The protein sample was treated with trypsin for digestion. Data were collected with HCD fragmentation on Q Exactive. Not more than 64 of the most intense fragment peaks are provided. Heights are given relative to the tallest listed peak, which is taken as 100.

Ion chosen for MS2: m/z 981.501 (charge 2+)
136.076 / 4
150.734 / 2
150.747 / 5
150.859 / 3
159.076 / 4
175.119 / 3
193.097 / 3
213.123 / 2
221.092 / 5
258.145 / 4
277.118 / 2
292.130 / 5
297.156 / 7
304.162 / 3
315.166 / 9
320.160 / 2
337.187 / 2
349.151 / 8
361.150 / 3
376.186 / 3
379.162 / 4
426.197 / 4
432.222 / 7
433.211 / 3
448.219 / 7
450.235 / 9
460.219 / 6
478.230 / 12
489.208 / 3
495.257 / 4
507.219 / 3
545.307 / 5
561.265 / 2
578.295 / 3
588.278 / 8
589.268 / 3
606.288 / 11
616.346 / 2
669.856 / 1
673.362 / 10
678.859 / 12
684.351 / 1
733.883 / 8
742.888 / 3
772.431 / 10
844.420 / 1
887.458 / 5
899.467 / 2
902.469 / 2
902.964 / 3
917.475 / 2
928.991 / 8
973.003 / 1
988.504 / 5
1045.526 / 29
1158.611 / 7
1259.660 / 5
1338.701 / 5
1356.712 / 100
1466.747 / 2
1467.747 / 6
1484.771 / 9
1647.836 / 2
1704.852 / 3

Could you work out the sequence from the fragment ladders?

The precursor sits at m/z 981.501 with charge 2+, so the neutral mass is 1960.987 Da.

In the y series, reading runs from the C-terminus and begins at water plus a proton (19.018):
y1 175.119: +156.101 = R
y2 304.162: +129.043 = E
y3 432.222: +128.060 = Q
y4 545.307: +113.085 = L/I
y5 616.346: +71.039 = A
y6 673.362: +57.016 = G
y7 772.431: +99.069 = V
y8 887.458: +115.027 = D
y9 988.504: +101.046 = T
y10 1045.526: +57.022 = G
y11 1158.611: +113.085 = L/I
y12 1259.660: +101.049 = T
y13 1356.712: +97.052 = P
y14 1484.771: +128.059 = Q
y15 1647.836: +163.065 = Y
y16 1704.852: +57.016 = G
From the last y ion up to MH+: 257.14 = a gap, perhaps E + K, or R + T

b series, N-terminal residue first, counted from a proton (1.007):
b2 159.076: +158.069 = a gap, perhaps A + S, or G + T
b3 258.145: +99.069 = V
b4 315.166: +57.021 = G
b5 478.230: +163.064 = Y
b6 606.288: +128.058 = Q
b? 917.475: +311.187 = an unread stretch

These steps get as far as (158.069 Da)VGYQPTLGTDVGALQER, leaving the gaps open. L is written for L/I.

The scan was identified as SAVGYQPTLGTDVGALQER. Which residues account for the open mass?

158.069 Da is SA, whose residues add up to 158.069.
Its calculated mass is 1960.985 Da, and the precursor gives 1960.987.

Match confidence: 99%
What each peak is:
136.076  Imm-Y
159.076  b2
175.119  y1
193.097  internal-GY-CO
221.092  internal-GY
258.145  b3
292.130  internal-YQ
297.156  b4-H2O
304.162  y2
315.166  b4
320.160  internal-VGY
349.151  internal-GYQ
432.222  y3
448.219  internal-VGYQ
450.235  a5
460.219  b5-H2O
478.230  b5
545.307  y4
578.295  a6
588.278  b6-H2O
589.268  b6-NH3
606.288  b6
616.346  y5
669.856  y13-H2O^2
673.362  y6
678.859  y13^2
733.883  y14-H2O^2
742.888  y14^2
772.431  y7
844.420  y16-NH3^2
887.458  y8
899.467  b9-H2O
902.469  y17^2
902.964  y17^2 isotope
917.475  b9
988.504  y9
1045.526  y10
1158.611  y11
1259.660  y12
1338.701  y13-H2O
1356.712  y13
1466.747  y14-H2O
1467.747  y14-NH3
1484.771  y14
1647.836  y15
1704.852  y16